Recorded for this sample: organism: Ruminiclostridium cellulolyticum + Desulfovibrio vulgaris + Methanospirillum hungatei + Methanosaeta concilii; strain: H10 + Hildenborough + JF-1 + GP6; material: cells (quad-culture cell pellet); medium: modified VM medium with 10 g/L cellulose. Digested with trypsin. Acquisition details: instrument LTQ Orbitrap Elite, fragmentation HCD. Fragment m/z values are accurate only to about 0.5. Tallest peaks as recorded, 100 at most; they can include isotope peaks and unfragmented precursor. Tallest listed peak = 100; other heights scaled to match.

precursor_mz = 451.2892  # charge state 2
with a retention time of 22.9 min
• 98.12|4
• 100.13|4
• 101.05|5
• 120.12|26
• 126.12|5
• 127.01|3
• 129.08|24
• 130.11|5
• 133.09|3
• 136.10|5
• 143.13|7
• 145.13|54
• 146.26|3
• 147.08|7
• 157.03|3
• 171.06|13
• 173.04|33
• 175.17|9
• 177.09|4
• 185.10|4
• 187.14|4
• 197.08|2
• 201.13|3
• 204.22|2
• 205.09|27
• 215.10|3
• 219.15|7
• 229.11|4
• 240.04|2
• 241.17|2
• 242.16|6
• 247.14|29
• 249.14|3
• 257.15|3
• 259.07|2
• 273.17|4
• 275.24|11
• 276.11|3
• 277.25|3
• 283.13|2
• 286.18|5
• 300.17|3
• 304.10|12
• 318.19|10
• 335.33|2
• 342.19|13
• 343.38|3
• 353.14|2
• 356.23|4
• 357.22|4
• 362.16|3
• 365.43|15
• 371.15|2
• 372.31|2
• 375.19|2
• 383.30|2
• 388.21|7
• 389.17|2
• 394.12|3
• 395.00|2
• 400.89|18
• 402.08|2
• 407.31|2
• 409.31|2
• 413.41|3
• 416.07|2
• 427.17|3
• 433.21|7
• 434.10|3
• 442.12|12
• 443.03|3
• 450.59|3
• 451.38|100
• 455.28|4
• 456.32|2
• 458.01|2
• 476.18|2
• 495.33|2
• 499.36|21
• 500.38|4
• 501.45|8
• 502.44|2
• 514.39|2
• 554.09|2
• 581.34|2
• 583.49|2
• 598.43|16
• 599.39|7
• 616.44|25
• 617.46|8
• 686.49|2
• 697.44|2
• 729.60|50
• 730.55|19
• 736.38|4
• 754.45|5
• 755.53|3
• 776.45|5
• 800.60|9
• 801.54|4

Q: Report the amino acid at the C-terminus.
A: Lysine (K).

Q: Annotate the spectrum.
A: y1 +K (147.08) | y2 +K (275.24) | y3 +L (388.21) | y4 +L (501.45) | y5 +D (616.44) | y6 +L (729.60) | y6²⁺ (365.43) | y7 +A (800.60) | y7²⁺ (400.89) | b2 +TA (173.04) | b3 +L (286.18) | b5 +DL (514.39) | y1-H2O (129.08) | b4-H2O (383.30) | a2 (145.13) | parent-H2O²⁺ (442.12) | y3 isotope (389.17) | y4 isotope (502.44) | y5 isotope (617.46) | y6 isotope (730.55) | y7 isotope (801.54)

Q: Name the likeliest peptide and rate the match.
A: TALDLLKK [0.99]

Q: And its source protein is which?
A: Peptidase S74 domain-containing protein (Ccel_1519, B8I245, Ruminiclostridium cellulolyticum), residues 1826 to 1833.

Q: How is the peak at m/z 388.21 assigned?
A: m/z: 388.21 | Ion: y3 | Description: the last 3 residues (LKK), charge 1+

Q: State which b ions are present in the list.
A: b2, b3 and b5.